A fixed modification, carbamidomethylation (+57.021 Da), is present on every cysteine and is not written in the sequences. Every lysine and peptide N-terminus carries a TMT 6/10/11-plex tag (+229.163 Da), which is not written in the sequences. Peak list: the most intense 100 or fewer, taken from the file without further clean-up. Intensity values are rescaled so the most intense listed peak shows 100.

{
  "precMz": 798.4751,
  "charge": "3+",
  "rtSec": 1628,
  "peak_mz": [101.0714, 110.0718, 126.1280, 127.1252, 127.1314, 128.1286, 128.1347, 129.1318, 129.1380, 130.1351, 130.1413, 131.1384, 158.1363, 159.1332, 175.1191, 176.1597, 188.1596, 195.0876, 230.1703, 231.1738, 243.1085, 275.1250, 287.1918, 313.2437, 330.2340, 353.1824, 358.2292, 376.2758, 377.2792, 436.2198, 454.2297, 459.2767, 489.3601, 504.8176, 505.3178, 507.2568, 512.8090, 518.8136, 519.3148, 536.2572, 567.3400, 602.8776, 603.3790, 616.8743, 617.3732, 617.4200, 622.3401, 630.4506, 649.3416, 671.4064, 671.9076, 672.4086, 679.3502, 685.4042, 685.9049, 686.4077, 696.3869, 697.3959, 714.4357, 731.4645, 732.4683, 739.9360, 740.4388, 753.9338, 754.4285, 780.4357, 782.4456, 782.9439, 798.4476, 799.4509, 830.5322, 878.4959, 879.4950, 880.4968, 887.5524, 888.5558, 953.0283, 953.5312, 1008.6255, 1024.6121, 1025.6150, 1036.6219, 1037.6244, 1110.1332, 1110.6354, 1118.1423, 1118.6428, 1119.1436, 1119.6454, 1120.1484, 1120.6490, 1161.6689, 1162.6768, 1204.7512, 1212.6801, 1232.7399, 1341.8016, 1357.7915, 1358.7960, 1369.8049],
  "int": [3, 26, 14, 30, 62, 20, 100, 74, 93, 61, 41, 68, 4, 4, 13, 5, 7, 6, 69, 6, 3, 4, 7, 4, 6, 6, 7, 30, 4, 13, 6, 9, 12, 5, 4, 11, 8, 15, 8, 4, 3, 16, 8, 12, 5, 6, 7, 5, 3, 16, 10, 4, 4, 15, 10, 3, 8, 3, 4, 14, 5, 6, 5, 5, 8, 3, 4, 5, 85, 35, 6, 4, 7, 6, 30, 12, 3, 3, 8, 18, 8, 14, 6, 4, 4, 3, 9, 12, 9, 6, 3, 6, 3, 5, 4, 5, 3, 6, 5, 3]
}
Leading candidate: GATYGKPVHHGVNQLK
P(correct): 99%
Other contenders: none found
Mods: only the fixed ones
Formula: C100[13C]12H180N27[15N]3O27
Precursor error: +3.6 ppm
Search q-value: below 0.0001
Protein match: Large ribosomal subunit protein eL15 (Rpl15, Q9CZM2)
Position in protein: 78-93
Stretches of unproven order: G5-K6
Peaks accounted for:
y1: 376.2758
y2: 489.3601
y3: 617.4200
y4: 731.4645
y5: 830.5322
y6: 887.5524
y7: 1024.6121
y7^2: 512.8090
y8: 1161.6689
y10: 1357.7915
b1: 287.1918
b2: 358.2292
b3: 459.2767
b4: 622.3401
b6: 1036.6219
b6^2: 518.8136
b7^2: 567.3400
b8: 1232.7399
b8^2: 616.8743
b9: 1369.8049
b9^2: 685.4042
b10^2: 753.9338
b11^2: 782.4456
b14^2: 953.0283
y4-17: 714.4357
a2: 330.2340
a6: 1008.6255
a8: 1204.7512
a9: 1341.8016
int(HG): 195.0876
int(NQ): 243.1085
int(HH): 275.1250
immonium Q: 101.0714
immonium H: 110.0718
intact tag: 230.1703
reporter: 126.1280
reporter: 127.1252
reporter: 127.1314
reporter: 128.1286
reporter: 128.1347
reporter: 129.1318
reporter: 129.1380
reporter: 130.1351
reporter: 130.1413
reporter: 131.1384
intact tag 13C: 231.1738
y1 13C: 377.2792
b6^2 13C: 519.3148
b8^2 13C: 617.3732
b9^2 13C: 685.9049
b9^2 13C2: 686.4077
y4 13C: 732.4683
b11^2 13C: 782.9439
y6 13C: 888.5558
b14^2 13C: 953.5312
y7 13C: 1025.6150
b6 13C: 1037.6244
y8 13C: 1162.6768
y10 13C: 1358.7960

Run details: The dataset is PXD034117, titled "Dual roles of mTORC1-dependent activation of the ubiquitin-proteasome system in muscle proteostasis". Sample origin: Mus musculus. The sample: material: skeletal muscle. Protease used: trypsin. Acquired on Q Exactive HF.